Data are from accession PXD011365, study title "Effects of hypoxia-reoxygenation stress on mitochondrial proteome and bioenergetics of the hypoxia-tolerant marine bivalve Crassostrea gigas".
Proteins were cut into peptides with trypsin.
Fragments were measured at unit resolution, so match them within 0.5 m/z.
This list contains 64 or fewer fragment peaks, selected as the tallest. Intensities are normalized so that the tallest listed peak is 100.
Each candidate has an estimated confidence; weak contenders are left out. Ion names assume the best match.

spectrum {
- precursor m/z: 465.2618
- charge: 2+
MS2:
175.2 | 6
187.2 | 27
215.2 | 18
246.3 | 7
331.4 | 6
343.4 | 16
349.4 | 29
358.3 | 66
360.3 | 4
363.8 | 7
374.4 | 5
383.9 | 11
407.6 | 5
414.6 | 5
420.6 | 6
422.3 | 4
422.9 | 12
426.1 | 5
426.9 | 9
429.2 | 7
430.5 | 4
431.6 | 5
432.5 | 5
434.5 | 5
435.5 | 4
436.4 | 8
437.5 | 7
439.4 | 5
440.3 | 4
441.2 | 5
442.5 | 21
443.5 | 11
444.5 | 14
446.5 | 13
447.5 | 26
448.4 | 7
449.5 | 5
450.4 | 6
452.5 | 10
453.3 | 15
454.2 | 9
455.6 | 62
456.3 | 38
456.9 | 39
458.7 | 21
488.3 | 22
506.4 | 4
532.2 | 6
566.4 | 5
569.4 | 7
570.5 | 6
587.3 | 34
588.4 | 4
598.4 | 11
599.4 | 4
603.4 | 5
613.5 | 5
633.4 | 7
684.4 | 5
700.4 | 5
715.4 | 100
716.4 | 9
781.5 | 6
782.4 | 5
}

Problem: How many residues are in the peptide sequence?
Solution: Residues: 8.

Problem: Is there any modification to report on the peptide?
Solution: No reportable modification.

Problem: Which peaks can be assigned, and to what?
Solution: y1 175.2 | y2 246.3 | y3 374.4 | y4 488.3 | y5 587.3 | y6 715.4 | y6 2+ 358.3 | b2 215.2 | b3 343.4 | b4 442.5 | b6 684.4 | y5-H2O 569.4 | a2 187.2 | precursor-H2O 2+ 456.3 | y5 M+1 588.4 | y6 M+1 716.4

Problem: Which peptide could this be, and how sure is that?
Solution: TIQVNQAR (confident, 99%)

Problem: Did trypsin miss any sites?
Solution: None present.

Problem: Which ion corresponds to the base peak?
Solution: Ion y6 is the peak at m/z 715.4: the last 6 residues (QVNQAR), charge 1+.

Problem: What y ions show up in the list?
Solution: y1, y2, y3, y4, y5 and y6.